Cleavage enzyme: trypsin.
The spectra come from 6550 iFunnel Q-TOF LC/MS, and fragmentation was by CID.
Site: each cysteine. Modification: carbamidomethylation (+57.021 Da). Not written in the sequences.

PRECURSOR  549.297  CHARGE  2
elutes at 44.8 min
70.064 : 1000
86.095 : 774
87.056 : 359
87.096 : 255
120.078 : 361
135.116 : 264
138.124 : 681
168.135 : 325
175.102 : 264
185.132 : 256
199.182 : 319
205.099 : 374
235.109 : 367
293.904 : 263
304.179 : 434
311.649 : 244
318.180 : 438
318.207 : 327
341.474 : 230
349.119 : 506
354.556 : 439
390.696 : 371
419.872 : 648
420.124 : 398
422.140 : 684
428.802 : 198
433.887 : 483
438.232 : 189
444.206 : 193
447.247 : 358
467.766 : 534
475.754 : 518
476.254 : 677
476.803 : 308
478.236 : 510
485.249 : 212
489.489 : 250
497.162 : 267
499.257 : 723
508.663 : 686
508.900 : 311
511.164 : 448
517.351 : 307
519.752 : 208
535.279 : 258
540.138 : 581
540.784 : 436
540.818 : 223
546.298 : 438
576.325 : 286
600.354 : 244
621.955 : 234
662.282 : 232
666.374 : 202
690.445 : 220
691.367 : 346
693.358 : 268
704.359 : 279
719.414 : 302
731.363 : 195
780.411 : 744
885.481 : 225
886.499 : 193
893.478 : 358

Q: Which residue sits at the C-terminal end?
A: The residue is arginine (R).

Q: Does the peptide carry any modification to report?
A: No.

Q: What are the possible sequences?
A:
#1 FGISFADGKR 0.90

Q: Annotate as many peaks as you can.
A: 86.095 = immonium L/I, 120.078 = immonium F, 205.099 = b2+, 318.180 = b3+, 390.696 = y7++, 438.232 = y8-H2O++, 447.247 = y8++, 475.754 = y9++, 540.784 = precursor-NH3++, 546.298 = y5+, 693.358 = y6+, 780.411 = y7+, 893.478 = y8+

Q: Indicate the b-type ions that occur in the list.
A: b2 and b3.

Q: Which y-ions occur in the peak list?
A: y5, y6, y7, y8 and y9.

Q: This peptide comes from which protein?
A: NADP-dependent oxidoreductase domain-containing protein (L484_021750, W9RWG0, Morus notabilis), residues 87 to 96.